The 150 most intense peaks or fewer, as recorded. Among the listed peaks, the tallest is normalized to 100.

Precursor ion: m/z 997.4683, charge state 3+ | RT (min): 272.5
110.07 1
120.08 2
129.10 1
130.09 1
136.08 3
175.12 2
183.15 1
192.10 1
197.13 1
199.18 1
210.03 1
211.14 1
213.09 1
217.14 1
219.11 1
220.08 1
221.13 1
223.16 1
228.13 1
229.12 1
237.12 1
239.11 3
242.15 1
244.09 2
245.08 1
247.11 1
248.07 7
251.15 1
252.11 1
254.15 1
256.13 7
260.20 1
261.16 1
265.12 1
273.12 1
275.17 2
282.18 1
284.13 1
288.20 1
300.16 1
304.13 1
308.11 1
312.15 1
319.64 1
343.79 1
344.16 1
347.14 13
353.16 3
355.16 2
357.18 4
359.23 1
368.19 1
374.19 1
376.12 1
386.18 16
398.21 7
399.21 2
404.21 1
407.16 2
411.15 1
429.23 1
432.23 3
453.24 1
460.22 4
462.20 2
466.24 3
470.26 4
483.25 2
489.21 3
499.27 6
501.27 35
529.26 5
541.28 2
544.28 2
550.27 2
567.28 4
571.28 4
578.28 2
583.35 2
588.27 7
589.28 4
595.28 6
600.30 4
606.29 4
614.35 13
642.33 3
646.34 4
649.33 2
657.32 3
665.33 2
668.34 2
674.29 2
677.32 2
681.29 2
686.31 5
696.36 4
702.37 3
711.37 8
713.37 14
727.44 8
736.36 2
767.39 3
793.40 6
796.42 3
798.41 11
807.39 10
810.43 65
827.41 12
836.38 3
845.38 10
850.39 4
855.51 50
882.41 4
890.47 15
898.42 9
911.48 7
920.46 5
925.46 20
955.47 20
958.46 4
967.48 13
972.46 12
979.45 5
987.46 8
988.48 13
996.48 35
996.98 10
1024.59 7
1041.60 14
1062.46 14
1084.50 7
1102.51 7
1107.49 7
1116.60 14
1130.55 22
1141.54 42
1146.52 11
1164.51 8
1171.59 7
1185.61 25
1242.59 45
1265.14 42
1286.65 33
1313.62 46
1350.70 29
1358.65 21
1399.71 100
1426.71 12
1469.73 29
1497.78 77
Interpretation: YTGGGAVYQDLGNTC[+57.0215]FTFLDPLAMHNK
Confidence: 0.90
PTMs: carbamidomethylation on C15 | Bond coverage: 12 of 26 | From protein: lipoate--protein ligase (BN1205_019270, V4ZW02) | Residues: 196-222 | Measured neutral mass: 2989.383 Da | Residues the ladder does not order: Y1-T2, G3-A6, Y8-F16, F18-L19, N26-K27
Ions assigned:
261.16	y2
398.21	y3
529.26	y4
600.30	y5
713.37	y6
810.43	y7
925.46	y8
1185.61	y10
1286.65	y11
1242.59	y21^2
265.12	b2
606.29	b7
129.10	y1-18
130.09	y1-17
696.36	y6-17
793.40	y7-17
1102.51	y19-18^2
247.11	b2-18
304.13	b3-18
489.21	b6-18
588.27	b7-18
1164.51	b12-18
237.12	a2
228.13	int(GAV)
273.12	int(GNT)
282.18	int(PLA)
357.18	int(QDL)
407.16	int(YQD)
110.07	imm. H
120.08	imm. F
136.08	imm. Y
589.28	b7-18 13C

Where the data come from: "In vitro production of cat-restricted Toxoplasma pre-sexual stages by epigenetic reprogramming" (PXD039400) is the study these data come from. Species listed for the study: Homo sapiens and Toxoplasma gondii RH. Sample conditions: strain: RH AP2XII-1 mAID / AP2XI-2 mAID; material: infected human foreskin fibroblast cells; genotype: AP2XII-1 and AP2XI-2 conditional double knockdown (auxin-inducible degron); treatment: indole-3-acetic acid (AP2 depletion); time: 48 h; medium: DMEM with 10% fetal bovine serum. Digestion enzyme: trypsin. The instrument used was Q Exactive HF.